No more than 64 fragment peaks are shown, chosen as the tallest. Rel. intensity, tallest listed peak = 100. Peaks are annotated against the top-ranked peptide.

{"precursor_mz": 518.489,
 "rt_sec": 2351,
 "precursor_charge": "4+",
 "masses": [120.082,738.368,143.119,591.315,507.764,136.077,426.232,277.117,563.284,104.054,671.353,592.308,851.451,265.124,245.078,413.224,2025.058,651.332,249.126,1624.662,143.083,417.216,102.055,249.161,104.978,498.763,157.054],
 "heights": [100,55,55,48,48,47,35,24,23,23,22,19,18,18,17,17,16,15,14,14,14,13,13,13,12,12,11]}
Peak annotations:
- 413.224: y(3) +HTR
- 651.332: y(5) +TH
- 738.368: y(6) +S
- 851.451: y(7) +L
- 426.232: y(7)^2+
- 507.764: y(8)^2+ +Y
- 417.216: y(7)-H2O^2+
- 498.763: y(8)-H2O^2+
- 563.284: y(9)-H2O^2+
- 102.055: a(1)
- 265.124: a(2)
- 245.078: DE internal
- 249.126: FE-CO internal
- 277.117: FE internal
- 104.054: imm M
- 120.082: imm F
- 136.077: imm Y
Possible identities: {"EYLDEMFEYLSTHHTR": "90%"}
Modified residues: none | Calculated monoisotopic mass: 2069.9153 Da | Intensity explained: 69% | Bond coverage: 5 of 15 | Precursor neutral mass: 2069.927 Da

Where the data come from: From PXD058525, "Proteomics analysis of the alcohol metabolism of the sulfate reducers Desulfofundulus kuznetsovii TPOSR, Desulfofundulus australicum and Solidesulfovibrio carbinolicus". Sample conditions: material: cells; genotype: wild type; treatment: electron donor: methanol; dose: 20 mM; medium: sulfate basal medium with cobalt and vitamin B12; time: mid-exponential phase. Digest: trypsin. Peptides were fragmented with HCD and the spectra were recorded on Orbitrap Exploris 480.